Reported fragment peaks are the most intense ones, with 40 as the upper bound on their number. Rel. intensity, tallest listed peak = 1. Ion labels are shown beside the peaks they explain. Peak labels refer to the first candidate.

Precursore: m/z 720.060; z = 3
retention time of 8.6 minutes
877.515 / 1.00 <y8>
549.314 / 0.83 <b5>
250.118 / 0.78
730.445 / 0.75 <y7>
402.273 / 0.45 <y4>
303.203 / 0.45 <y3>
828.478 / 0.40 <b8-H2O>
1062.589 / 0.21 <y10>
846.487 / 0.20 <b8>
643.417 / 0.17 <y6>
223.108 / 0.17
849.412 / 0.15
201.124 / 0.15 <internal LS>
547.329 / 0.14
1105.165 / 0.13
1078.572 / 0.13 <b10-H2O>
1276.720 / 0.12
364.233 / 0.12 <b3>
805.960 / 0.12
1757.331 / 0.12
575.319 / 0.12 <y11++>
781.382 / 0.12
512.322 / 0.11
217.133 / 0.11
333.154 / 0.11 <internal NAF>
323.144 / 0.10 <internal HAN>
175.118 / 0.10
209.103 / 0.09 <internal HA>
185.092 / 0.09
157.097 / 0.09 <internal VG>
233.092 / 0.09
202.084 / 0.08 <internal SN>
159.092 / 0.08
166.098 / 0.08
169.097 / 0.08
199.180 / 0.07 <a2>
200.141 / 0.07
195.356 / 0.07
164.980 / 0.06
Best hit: ILHANPLSYSNAFSLQVGVK
Confidence in the match: 99%
Other candidates: none
Modifications: none
Molecular formula: C99H156N26O28
Calculated monoisotopic mass: 2157.1582 Da
Neutral mass: 2157.158 Da

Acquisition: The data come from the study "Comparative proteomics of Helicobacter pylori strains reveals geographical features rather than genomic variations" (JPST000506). The sample: organism: Helicobacter pylori. Peptides were generated by digestion with trypsin.